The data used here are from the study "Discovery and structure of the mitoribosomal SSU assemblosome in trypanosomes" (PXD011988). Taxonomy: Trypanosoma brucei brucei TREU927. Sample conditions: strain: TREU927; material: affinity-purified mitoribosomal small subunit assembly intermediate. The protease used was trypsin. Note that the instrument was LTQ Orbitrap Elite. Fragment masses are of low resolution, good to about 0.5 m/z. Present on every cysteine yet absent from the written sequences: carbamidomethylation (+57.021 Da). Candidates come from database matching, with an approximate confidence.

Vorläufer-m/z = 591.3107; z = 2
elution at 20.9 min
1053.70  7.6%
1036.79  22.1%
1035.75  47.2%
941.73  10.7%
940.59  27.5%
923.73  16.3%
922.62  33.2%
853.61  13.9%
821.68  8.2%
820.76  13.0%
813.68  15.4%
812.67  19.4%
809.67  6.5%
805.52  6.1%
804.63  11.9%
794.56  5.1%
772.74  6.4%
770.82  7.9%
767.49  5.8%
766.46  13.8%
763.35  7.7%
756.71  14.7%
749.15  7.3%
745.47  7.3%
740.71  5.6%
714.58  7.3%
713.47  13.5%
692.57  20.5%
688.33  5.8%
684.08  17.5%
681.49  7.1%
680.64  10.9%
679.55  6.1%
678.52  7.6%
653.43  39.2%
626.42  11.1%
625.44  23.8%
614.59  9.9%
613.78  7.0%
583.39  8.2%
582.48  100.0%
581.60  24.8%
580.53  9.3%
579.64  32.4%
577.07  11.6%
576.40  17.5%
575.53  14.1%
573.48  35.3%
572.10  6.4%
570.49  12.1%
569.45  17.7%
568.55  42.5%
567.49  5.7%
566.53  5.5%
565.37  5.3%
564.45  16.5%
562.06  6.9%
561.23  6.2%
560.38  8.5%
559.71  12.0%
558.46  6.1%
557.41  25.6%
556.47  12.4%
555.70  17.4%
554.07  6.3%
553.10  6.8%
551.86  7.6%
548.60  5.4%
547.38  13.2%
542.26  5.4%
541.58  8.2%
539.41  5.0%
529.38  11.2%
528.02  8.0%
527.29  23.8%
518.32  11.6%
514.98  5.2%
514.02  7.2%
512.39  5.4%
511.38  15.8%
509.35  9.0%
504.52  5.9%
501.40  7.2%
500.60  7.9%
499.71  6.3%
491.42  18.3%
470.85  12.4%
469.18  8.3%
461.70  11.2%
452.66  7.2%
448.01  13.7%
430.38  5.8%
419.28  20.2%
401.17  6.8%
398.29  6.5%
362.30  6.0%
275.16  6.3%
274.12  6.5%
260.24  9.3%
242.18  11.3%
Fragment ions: 362.30 = y3 | 419.28 = y4 | 653.43 = y6 | 766.46 = y7 | 853.61 = y8 | 940.59 = y9 | 470.85 = y9²⁺ | 1053.70 = y10 | 242.18 = b3 | 529.38 = b6 | 1035.75 = b11 | 398.29 = b5-H2O | 511.38 = b6-H2O | 745.47 = b8-H2O | 512.39 = b6-H2O M+1 | 767.49 = y7 M+1 | 941.73 = y9 M+1 | 1036.79 = b11 M+1
What it could be:
  GALSSIAYGTNK | 99%
Modified residues: none | Calculated monoisotopic mass: 1180.6088 Da | Bonds covered: 8 of 11 | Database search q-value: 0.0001 | From protein: Cyclophilin-like protein, putative (Tb09.211.4880, Q38D22) | Residues: 249-260 | Species: Trypanosoma brucei | Measured neutral mass: 1180.607 Da | Order not shown by the fragments: G1-A2, A7-Y8, T10-N11